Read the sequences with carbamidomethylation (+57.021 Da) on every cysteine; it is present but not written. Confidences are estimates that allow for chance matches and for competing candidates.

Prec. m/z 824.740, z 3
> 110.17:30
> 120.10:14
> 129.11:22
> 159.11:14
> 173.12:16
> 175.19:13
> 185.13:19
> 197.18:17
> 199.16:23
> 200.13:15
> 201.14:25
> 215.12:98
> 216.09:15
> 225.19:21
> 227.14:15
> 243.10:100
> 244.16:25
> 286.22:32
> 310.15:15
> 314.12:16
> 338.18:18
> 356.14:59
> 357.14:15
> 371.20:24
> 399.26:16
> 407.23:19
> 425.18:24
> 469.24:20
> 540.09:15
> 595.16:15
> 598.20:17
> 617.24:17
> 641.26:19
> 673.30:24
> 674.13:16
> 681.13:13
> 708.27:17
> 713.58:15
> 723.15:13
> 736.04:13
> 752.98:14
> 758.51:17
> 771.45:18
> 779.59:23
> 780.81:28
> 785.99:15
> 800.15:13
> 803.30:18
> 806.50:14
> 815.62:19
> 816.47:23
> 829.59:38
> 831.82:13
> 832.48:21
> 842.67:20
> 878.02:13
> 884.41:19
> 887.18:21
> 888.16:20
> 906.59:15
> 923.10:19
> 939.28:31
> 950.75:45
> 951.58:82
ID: ELISEGADVNVKDFAGWTALHEA [high]
Modified residues: none
Monoisotopic mass: 2471.1969 Da
Matched intensity: 41%
Bonds covered: 11 of 22
Protein's organism: Mus musculus
Neutral mass: 2471.198 Da
Fragment ions: 356.14 y3+, 469.24 y4+, 540.09 y5+, 641.26 y6+, 884.41 y8+, 673.30 y12++, 723.15 y13++, 829.59 y15++, 887.18 y16++, 950.75 y18++, 243.10 b2+, 225.19 b2-H2O+, 425.18 b4-H2O+, 215.12 a2+, 338.18 b3-H2O+ or y3-H2O+, 110.17 imm(H), 120.10 imm(F), 159.11 imm(W), 357.14 y3+ isotope

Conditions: Sample from Mus musculus. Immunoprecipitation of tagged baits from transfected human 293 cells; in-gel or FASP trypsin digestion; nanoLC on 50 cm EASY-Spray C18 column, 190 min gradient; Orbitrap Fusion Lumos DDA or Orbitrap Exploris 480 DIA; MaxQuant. The proteins were cleaved with trypsin. The data were collected using HCD fragmentation. Fragments were measured at unit resolution, so match them within 0.5 m/z.